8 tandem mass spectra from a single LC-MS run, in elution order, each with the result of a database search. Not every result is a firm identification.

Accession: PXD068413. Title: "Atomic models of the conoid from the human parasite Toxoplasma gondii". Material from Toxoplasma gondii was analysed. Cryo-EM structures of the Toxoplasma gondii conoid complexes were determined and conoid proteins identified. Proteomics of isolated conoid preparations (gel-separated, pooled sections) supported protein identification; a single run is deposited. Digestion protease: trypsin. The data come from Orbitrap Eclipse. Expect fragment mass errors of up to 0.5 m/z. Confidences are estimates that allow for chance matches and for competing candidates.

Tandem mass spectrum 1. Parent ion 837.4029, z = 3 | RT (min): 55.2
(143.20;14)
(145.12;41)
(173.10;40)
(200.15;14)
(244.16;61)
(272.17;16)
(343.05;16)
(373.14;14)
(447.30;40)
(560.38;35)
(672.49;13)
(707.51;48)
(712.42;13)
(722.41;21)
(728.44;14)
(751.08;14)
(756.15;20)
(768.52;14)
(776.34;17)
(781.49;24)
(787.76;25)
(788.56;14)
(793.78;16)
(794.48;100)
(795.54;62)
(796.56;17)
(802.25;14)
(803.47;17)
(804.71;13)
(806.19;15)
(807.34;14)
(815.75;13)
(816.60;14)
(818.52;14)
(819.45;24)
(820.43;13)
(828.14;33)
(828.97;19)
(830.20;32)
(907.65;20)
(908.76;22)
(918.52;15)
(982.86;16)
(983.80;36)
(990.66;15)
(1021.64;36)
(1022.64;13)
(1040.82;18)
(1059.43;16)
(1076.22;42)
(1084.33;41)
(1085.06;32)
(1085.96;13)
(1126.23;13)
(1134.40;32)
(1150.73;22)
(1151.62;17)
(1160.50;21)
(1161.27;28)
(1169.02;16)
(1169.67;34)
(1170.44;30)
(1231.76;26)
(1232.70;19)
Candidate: TAAVSDTRQDDAQENLSFLGNTR isolated at M+1
Confidence in the match: 98%
Source protein: Uncharacterized protein (TGME49_263540, S8F898)
Residues: 949-971
Precursor neutral mass: 2509.187 Da (M+1 peak)
Matched peaks: 794.48 y_7; 795.54 y_7 iso1; 244.16 b_3; 707.51 y_6; 145.12 a_2; 1084.33 y_19^2; 447.30 y_4; 173.10 b_2; 1021.64 y_9; 560.38 y_5; 1231.76 b_12; 781.49 y_14-18^2; 1150.73 y_10; 1160.50 b_11; 907.65 y_8; 756.15 y_20^3; 1232.70 b_12 iso1; 1040.82 y_18^2; 803.47 y_22^3; 1151.62 y_10 iso1; 1169.02 y_21^2; 802.25 b_15^2; 1022.64 y_9 iso1

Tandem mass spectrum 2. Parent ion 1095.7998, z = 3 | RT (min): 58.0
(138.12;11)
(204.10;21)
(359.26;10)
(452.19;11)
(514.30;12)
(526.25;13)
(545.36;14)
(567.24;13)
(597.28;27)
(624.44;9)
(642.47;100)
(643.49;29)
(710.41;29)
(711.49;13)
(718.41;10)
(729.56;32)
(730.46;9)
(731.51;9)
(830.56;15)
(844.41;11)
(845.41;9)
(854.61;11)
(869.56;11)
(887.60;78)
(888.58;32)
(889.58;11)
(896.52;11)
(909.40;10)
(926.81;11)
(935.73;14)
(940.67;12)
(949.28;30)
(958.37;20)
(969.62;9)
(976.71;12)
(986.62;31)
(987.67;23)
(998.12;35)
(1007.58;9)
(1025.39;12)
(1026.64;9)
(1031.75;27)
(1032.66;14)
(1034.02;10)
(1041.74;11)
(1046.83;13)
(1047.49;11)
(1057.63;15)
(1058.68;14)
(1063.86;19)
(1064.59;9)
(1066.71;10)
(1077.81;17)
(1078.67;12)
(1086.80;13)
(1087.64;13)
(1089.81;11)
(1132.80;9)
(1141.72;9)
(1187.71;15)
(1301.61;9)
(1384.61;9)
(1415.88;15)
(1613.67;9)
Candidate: DADSHALGEEDDENDQQNDEAVGTSPPGLMK isolated at M+1
Confidence in the match: 98%
Source protein: DnaJ C terminal region domain-containing protein (TGME49_253650, S8GIX3)
Residues: 406-436
Precursor neutral mass: 3284.378 Da (M+1 peak)
Matched peaks: 642.47 y_6; 887.60 y_9; 729.56 y_7; 888.58 y_9 iso1; 986.62 y_10; 710.41 b_7; 643.49 y_6 iso1; 597.28 b_6; 987.67 y_10 iso1; 1057.63 y_11; 1415.88 y_14; 830.56 y_8; 545.36 y_5; 935.73 b_17^2; 526.25 b_5; 1025.39 b_10; 896.52 b_9; 1089.81 parent-18^3; 869.56 y_9-18; 1301.61 y_13; 624.44 y_6-18; 1384.61 b_13; 730.46 y_7 iso1; 1613.67 b_15; 969.62 y_10-17

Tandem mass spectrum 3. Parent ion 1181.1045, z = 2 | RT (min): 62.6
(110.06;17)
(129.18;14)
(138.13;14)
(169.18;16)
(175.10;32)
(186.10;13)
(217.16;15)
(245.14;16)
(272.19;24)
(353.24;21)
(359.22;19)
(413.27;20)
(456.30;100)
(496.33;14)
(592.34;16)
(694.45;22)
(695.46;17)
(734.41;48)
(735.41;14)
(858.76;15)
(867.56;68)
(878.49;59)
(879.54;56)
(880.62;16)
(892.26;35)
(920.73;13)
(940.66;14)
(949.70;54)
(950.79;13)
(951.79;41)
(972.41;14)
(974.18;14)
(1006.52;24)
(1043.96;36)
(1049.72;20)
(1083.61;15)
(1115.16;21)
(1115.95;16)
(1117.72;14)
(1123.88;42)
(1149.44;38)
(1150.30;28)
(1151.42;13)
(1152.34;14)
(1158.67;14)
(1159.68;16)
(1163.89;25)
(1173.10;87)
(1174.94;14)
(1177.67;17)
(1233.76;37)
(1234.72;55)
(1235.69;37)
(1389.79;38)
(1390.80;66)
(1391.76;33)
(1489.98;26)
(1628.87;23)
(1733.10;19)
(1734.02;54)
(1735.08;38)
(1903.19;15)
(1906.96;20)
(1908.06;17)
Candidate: TSSPSPAPFVGVGQGLPSPTHSPR isolated at M+1
Confidence in the match: 85%
Source protein: Uncharacterized protein (TGME49_244470, S8GFE9)
Residues: 935-958
Precursor neutral mass: 2360.194 Da (M+1 peak)
Matched peaks: 878.49 y_8; 1389.79 y_14; 1233.76 y_12; 175.10 y_1; 272.19 y_2; 694.45 y_6; 359.22 y_3; 1733.10 y_17; 110.06 imm. H; 1159.68 y_11-17; 496.33 y_4; 1158.67 y_11-18

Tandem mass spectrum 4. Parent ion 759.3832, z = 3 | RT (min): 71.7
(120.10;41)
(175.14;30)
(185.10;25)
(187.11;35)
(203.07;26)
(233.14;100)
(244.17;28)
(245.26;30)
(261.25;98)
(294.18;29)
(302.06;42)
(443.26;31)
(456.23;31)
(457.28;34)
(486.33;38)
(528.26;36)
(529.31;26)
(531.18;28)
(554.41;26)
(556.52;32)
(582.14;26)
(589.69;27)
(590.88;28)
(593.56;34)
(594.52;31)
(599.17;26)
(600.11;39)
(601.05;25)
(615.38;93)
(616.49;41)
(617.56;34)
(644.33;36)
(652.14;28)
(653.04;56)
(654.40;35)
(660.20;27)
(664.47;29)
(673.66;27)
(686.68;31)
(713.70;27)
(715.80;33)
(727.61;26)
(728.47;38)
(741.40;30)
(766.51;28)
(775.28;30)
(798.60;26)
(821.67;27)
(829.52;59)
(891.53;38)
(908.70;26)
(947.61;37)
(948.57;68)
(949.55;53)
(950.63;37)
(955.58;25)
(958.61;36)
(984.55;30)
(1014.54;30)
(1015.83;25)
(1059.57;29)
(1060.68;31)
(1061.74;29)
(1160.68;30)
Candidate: IFVGNLNQQTTTETLSAYM(+15.99)K isolated at M+1
Confidence in the match: 99%
Source protein: RNA recognition motif-containing protein (TGME49_310050, S8EV21)
Residues: 97-116
Precursor neutral mass: 2275.128 Da (M+1 peak)
Matched peaks: 261.25 b_2; 615.38 y_5; 829.52 y_7; 120.10 imm. F; 616.49 y_5 iso1; 600.11 b_11-18^2; 728.47 y_6; 528.26 y_4; 958.61 y_8 or y_17^2; 644.33 b_6; 457.28 y_3; 1014.54 b_9; 1160.68 y_10; 294.18 y_2; 1059.57 y_9

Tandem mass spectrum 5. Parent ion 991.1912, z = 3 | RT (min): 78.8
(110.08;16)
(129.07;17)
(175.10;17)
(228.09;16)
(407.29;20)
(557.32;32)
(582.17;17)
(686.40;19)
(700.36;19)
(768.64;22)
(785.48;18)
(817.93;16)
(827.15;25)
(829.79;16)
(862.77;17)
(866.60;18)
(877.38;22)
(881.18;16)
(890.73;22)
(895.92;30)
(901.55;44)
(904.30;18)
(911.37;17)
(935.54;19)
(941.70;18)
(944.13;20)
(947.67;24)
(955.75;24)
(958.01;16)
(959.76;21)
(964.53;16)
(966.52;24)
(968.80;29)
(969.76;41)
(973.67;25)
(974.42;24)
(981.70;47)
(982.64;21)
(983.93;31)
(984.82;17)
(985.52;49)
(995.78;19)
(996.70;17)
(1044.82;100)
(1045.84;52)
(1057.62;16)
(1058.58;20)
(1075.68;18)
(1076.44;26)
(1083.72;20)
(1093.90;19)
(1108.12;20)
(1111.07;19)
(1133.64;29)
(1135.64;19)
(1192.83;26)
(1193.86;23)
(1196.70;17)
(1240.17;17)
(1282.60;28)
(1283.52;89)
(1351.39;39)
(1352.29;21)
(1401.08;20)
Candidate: AVVHSLVDVDRLESEEPNPVVAELPTR isolated at M+1
Confidence in the match: 80%
Precursor neutral mass: 2970.552 Da (M+1 peak)
Matched peaks: 981.70 y_9; 901.55 y_24^3; 1351.39 y_24^2; 968.80 y_17^2; 1282.60 y_23^2; 1192.83 y_11; 1193.86 y_11 iso1; 890.73 y_16^2; 982.64 y_9 iso1; 407.29 b_4; 1401.08 y_25^2; 995.78 b_18^2; 1093.90 b_20^2; 686.40 y_6; 785.48 y_7; 866.60 y_8-18; 1075.68 y_19^2; 175.10 y_1; 110.08 imm. H; 964.53 y_9-17

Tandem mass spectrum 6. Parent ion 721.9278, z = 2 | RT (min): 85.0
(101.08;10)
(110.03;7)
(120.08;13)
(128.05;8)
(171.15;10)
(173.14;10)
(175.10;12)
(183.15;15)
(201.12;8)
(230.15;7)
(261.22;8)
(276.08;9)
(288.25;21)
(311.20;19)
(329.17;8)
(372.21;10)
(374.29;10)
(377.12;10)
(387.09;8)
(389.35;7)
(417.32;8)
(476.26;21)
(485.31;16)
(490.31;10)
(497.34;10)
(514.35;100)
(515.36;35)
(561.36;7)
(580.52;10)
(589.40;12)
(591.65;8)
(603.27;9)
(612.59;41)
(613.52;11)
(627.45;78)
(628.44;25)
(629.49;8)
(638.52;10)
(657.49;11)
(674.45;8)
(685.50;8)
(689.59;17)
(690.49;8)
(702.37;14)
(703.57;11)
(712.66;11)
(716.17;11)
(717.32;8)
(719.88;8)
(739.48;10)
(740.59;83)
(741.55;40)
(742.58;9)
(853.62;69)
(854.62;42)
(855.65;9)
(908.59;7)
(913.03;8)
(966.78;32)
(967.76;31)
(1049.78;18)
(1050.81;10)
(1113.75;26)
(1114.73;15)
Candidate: VTQM(+15.99)LLLLPELR isolated at M+1
Confidence in the match: 99%
Source protein: NLI interacting factor family phosphatase (TGME49_202550, S8F348)
Residues: 484-495
Precursor neutral mass: 1441.841 Da (M+1 peak)
Matched peaks: 514.35 y_4; 740.59 y_6; 627.45 y_5; 853.62 y_7; 854.62 y_7 iso1; 612.59 y_10-18^2; 741.55 y_6 iso1; 515.36 y_4 iso1; 966.78 y_8; 1113.75 y_9; 628.44 y_5 iso1; 476.26 b_4; 288.25 y_2; 311.20 b_3-18; 183.15 b_2-18; 1114.73 y_9 iso1; 702.37 b_6; 589.40 b_5; 175.10 y_1; 712.66 parent-18^2; 173.14 a_2; 497.34 y_4-17; 329.17 b_3; 201.12 b_2; 685.50 b_6-17; 417.32 y_3; 674.45 a_6; 561.36 a_5

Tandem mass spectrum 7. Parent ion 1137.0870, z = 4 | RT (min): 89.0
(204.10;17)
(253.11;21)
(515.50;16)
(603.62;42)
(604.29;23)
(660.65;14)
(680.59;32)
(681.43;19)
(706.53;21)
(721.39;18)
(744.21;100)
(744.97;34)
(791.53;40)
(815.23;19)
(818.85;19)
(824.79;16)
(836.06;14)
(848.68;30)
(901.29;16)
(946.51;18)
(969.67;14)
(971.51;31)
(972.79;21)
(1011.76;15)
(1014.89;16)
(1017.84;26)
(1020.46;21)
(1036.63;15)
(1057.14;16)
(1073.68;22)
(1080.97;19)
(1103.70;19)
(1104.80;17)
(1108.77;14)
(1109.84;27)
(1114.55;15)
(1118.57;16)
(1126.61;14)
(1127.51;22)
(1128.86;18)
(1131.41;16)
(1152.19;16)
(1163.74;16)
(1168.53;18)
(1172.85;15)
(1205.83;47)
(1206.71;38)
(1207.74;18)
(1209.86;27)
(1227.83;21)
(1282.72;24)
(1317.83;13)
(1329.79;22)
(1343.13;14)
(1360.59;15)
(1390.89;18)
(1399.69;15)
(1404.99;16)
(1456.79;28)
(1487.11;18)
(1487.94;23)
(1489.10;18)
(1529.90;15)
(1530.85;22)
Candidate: HDLEPLPPSISFRPHHNLADPVYYDM(+15.99)PPSPPYPAPPLLLK isolated at M+1
Confidence in the match: 55%
Precursor neutral mass: 4544.319 Da (M+1 peak)
Matched peaks: 744.21 y_14^2; 1205.83 y_11; 603.62 y_11^2; 791.53 b_21^3; 1206.71 y_11 iso1; 680.59 y_6; 971.51 b_25^3; 848.68 y_8; 1020.46 b_26^3; 253.11 b_2; 1487.11 y_14; 1128.86 b_20-18^2; 1011.76 y_9; 1529.90 b_26^2; 1108.77 y_10; 1343.13 y_24^2

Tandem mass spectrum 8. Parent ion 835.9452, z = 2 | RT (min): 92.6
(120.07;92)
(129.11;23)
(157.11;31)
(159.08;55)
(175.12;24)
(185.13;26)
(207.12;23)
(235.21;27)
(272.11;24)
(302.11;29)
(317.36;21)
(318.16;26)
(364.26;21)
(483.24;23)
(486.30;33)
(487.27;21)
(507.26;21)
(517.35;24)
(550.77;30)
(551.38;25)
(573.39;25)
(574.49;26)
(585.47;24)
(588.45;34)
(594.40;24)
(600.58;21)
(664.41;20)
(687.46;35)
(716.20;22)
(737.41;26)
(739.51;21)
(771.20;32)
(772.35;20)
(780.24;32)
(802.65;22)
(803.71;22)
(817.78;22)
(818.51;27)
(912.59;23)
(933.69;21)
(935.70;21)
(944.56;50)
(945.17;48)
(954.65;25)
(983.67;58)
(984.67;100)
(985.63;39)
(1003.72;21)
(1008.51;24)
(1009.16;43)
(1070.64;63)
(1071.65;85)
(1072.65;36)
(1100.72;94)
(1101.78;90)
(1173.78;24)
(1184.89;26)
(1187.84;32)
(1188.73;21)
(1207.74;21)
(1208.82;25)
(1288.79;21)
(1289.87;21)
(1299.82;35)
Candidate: FSFTSPSQTVASLLGK isolated at M+1
Confidence in the match: 99%
Source protein: Uncharacterized protein (TGME49_263200, S8GMF3)
Residues: 728-743
Precursor neutral mass: 1669.876 Da (M+1 peak)
Matched peaks: 1100.72 y_11; 983.67 b_9; 687.46 y_7; 588.45 y_6; 1187.84 y_12; 550.77 y_11^2; 235.21 b_2; 737.41 b_7-17; 594.40 y_12^2; 517.35 y_5; 129.11 y_1-18; 207.12 a_2; 483.24 b_4; 317.36 y_3; 1003.72 y_10; 1288.79 y_13; 1188.73 y_12 iso1; 364.26 b_3-18; 1289.87 y_13 iso1